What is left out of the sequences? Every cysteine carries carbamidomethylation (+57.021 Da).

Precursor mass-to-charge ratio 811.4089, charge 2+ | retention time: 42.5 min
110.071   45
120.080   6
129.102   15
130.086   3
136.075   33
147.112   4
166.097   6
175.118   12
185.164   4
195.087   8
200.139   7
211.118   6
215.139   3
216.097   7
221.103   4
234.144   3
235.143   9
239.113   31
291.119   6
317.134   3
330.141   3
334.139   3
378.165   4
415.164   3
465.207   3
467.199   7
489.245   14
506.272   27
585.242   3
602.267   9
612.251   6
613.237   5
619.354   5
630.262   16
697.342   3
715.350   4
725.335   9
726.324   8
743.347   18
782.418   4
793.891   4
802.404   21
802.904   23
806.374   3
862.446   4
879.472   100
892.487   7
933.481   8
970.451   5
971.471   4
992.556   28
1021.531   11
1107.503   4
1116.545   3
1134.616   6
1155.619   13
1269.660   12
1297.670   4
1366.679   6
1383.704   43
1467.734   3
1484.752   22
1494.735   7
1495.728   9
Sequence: HTNNYLPYIPSFR - 99%
PTMs: none | Chemical formula: C76H108N20O20 | Error: -1.0 ppm | Matched intensity: 77% | Bonds covered: 10 of 12 | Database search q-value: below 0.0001
Fragment assignments: 879.472 y7 | 110.071 imm H | 1383.704 y11 | 136.075 imm Y | 239.113 b2 | 992.556 y8 | 506.272 y4 | 802.904 precursor-H2O 2+ 13C | 1484.752 y12 | 802.404 precursor-H2O 2+ | 743.347 b6 | 630.262 b5 | 489.245 y4-NH3 | 1155.619 y9 | 175.118 y1 | 1269.660 y10 | 602.267 a5 | 725.335 b6-H2O | 726.324 b6-NH3 | 467.199 b4 | 216.097 int. TN | 120.080 imm F | 1366.679 y11-NH3 | 612.251 b5-H2O | 211.118 a2 | 613.237 b5-NH3 | 619.354 y5 | 782.418 y6 | 862.446 y7-NH3 | 715.350 b12-H2O 2+ | 221.103 b2-H2O | 1467.734 y12-NH3 | 330.141 int. TNN | 1116.545 b9
Likely also present: NLKEEEIDYYIETYRPLDK/3 at m/z 811.07, with 147.112 y1 | 892.487 y7 | 971.471 b8 | 1021.531 y8 | 1134.616 y9 | 1297.670 y10

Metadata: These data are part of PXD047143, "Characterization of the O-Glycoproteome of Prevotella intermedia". The specimen is from Prevotella intermedia ATCC 25611 = DSM 20706. Recorded for this sample: strain: ATCC 25611. The enzyme used for digestion was trypsin. For these measurements the instrument was Orbitrap Fusion Lumos.